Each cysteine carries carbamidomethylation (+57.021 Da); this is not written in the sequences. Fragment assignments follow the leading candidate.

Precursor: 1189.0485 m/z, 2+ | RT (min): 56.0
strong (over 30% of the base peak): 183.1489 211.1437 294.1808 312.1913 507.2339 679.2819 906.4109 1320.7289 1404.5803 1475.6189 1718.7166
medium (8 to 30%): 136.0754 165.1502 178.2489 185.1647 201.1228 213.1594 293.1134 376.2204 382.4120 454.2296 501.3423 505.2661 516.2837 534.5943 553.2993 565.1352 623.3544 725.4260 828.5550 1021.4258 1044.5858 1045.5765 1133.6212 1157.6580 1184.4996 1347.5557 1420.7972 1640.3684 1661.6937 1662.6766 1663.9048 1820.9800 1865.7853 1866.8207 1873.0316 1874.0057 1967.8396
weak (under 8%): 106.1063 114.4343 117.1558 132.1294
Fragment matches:
y4 507.2339
y6 679.2819
y8 906.4109
y9 1021.4258
y10 1184.4996
y11 1347.5557
y12 1404.5803
y13 1475.6189
y14 1661.6937
y15 1718.7166
y16 1865.7853
b2 201.1228
int. LP-CO 183.1489
int. LP 211.1437
int. PIT-H2O 294.1808
int. PIT 312.1913
int. PITFG 516.2837
imm. Y 136.0754
Interpretation: SLPITFGWAGYYDNIGDMSNR (very strong, 99%)
Monoisotopic mass: 2376.0845 Da
Precursor mass error: -0.9 ppm
Measured neutral mass: 2376.082 Da
Peptide ends: one end was not made by the enzyme

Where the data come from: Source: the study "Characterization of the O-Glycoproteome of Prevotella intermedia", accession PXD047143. The material is from Prevotella intermedia ATCC 25611 = DSM 20706. The sample: strain: ATCC 25611. The digesting enzyme was trypsin. Spectra were acquired on Orbitrap Fusion Lumos.